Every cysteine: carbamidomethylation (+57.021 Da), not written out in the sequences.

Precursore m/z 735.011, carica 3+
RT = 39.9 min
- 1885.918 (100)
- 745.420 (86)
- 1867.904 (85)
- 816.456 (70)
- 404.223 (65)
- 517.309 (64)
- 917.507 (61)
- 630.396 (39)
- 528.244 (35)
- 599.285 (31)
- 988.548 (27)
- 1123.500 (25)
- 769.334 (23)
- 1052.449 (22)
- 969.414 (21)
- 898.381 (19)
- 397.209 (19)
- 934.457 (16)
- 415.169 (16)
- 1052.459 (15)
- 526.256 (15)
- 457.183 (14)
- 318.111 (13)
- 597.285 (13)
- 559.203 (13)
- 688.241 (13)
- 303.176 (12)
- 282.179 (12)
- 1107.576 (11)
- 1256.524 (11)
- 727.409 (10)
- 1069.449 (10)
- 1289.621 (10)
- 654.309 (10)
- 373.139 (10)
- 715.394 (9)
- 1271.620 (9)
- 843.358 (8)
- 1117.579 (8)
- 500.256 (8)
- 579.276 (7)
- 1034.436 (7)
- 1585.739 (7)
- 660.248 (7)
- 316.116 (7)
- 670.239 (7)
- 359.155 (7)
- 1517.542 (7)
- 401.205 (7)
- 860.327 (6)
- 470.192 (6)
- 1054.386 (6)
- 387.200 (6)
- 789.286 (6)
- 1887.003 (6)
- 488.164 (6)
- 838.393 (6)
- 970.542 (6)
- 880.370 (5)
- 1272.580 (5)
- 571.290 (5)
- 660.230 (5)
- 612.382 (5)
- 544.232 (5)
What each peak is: 303.176 -> y2 +QR, 404.223 -> y3 +T, 517.309 -> y4 +L, 630.396 -> y5 +L, 745.420 -> y6 +D, 816.456 -> y7 +A, 917.507 -> y8 +T, 988.548 -> y9 +A, 1117.579 -> y10 +E, 1289.621 -> y12 +GD, 838.393 -> y16²⁺, 1885.918 -> y18 +PI, 318.111 -> b3 +DAM, 415.169 -> b4 +P, 528.244 -> b5 +I, 599.285 -> b6 +A, 843.358 -> b8 +DE, 387.200 -> y3-NH3, 612.382 -> y5-H2O, 727.409 -> y6-H2O, 970.542 -> y9-H2O, 1271.620 -> y12-H2O, 1867.904 -> y18-H2O, 934.457 -> y18-H2O²⁺, 500.256 -> a5, 571.290 -> a6, 282.179 -> int(PIA), 316.116 -> int(ADE), 359.155 -> int(ATAD), 397.209 -> int(PIAD), 401.205 -> int(TADL), 597.285 -> int(PIADEA)
Interpretation: DAMPIADEAGDEATADLLTQR (99%)
PTMs: none
Explained intensity: 72%
Backbone bonds with an ion: 15 of 20
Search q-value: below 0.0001
Source protein: Non-specific DNA-binding protein Dps/iron-binding ferritin-like antioxidant protein/ferroxidase (CCNA_02966, A0A0H3CBW7)
Residues: 121-141
Species: Caulobacter vibrioides

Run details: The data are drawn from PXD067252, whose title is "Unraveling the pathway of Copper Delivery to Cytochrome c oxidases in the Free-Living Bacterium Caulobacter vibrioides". Origin (species): Caulobacter vibrioides NA1000. Sample details: strain: NA1000; material: whole cells. Proteins were subjected to digestion with trypsin. The mass spectrometer was timsTOF Pro.